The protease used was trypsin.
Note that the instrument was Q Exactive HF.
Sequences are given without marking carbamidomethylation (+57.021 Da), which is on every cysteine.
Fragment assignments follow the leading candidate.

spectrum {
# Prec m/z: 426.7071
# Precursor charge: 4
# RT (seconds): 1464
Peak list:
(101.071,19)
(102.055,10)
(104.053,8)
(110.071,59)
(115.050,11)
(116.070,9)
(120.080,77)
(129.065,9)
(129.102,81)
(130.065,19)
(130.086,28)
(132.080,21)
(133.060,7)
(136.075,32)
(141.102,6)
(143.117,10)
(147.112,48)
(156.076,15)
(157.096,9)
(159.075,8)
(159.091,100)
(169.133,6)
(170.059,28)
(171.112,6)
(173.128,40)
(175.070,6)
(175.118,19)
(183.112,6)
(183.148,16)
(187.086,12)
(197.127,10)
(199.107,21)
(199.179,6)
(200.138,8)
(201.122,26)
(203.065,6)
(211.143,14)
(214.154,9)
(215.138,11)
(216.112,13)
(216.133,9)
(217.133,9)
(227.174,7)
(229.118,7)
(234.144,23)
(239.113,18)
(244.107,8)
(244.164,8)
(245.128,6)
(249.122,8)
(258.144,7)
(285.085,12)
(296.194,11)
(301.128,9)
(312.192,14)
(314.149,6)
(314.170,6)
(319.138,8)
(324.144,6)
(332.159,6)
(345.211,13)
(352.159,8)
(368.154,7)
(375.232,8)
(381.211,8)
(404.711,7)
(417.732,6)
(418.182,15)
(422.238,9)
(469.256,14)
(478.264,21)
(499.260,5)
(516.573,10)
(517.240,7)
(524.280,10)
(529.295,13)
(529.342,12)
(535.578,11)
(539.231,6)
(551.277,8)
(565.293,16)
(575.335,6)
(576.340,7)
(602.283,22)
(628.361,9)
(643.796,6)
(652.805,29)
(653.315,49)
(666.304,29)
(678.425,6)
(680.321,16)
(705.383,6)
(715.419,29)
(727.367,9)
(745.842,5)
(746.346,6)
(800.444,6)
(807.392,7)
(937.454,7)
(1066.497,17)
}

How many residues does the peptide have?
Length: 15 residues.

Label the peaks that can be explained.
147.112: y1+, 234.144: y2+, 381.211: y3+, 478.264: y4+, 565.293: y5+, 680.321: y6+, 404.711: y7++, 937.454: y8+, 1066.497: y9+, 602.283: y10++, 652.805: y11++, 745.842: y12++, 516.573: y13+++, 535.578: y14+++, 157.096: b2+, 130.086: y1-NH3+, 216.133: y2-H2O+, 643.796: y11-H2O++, 129.102: a2+, 115.050: internal-GG, 175.070: internal-DS-CO, 203.065: internal-DS, 216.112: internal-GW-CO, 217.133: internal-PF-CO, 239.113: internal-TH, 244.107: internal-GW, 245.128: internal-PF, 258.144: internal-EK, 301.128: internal-GGW, 314.149: internal-SPF-H2O, 332.159: internal-SPF, 368.154: internal-THE, 102.055: imm E, 110.071: imm H, 120.080: imm F, 159.091: imm W, 746.346: y12++ M+1

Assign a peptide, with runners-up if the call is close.
VGGWTHEEKDSPFSK
Posterior probability: 99%

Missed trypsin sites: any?
The peptide has 1, after K9.